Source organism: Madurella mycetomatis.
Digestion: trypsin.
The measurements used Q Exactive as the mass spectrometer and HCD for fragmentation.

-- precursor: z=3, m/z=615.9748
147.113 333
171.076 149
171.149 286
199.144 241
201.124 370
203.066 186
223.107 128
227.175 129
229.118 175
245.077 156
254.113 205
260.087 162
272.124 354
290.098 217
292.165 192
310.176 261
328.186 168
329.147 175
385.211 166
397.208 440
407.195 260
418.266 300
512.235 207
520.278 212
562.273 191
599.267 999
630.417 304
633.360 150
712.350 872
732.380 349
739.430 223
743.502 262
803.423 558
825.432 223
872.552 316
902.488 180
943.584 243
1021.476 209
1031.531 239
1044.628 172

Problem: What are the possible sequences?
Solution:
1) YKDIISGDEIISDSYK, 99%

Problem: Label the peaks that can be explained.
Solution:
147.113  y1
260.087  int SGD
290.098  int SDS
292.165  b2
310.176  y2
397.208  y3
407.195  b3
512.235  y4
520.278  b4
599.267  y5
633.360  b5
712.350  y6
825.432  y7
1021.476  b9

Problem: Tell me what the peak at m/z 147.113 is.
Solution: You are looking at y1 at m/z 147.113, which corresponds to the last residue (K), charge 1+.

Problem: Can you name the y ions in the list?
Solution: y1, y2, y3, y4, y5, y6 and y7.